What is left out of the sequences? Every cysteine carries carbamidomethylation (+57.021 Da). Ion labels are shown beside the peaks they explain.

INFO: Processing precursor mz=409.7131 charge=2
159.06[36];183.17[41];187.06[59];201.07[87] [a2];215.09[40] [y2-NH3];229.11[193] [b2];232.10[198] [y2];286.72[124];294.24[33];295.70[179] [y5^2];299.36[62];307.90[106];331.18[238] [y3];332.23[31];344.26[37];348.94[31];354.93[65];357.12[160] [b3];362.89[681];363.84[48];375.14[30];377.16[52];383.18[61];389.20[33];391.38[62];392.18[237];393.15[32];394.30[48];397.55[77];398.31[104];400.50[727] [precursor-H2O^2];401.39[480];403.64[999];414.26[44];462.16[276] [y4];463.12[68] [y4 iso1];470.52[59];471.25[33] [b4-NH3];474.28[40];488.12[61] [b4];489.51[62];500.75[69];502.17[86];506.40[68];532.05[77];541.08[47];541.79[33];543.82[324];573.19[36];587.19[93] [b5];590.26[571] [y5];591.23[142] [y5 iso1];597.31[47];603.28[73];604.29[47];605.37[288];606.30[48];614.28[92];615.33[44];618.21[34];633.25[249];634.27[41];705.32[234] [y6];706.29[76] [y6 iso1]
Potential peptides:
1. IDQMVGR	secure
Modified residues: none
Formula: C33H59N11O11S
Calculated monoisotopic mass: 817.4116 Da
Precursor error: +0.0 ppm
Explained intensity: 38%
Observed mass: 817.412 Da
Stretches of unproven order: G6-R7

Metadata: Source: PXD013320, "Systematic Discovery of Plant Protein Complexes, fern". The specimen is from Ceratopteris richardii. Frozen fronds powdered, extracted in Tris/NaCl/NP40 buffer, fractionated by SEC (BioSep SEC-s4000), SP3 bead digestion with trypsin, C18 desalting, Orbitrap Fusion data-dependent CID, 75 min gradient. Recorded for this sample: run type: fraction series; material: frond extract; extract: native extract, size exclusion chromatography. Peptides were generated by digestion with trypsin. Note that the instrument was Orbitrap Fusion. Fragment m/z values are accurate only to about 0.5.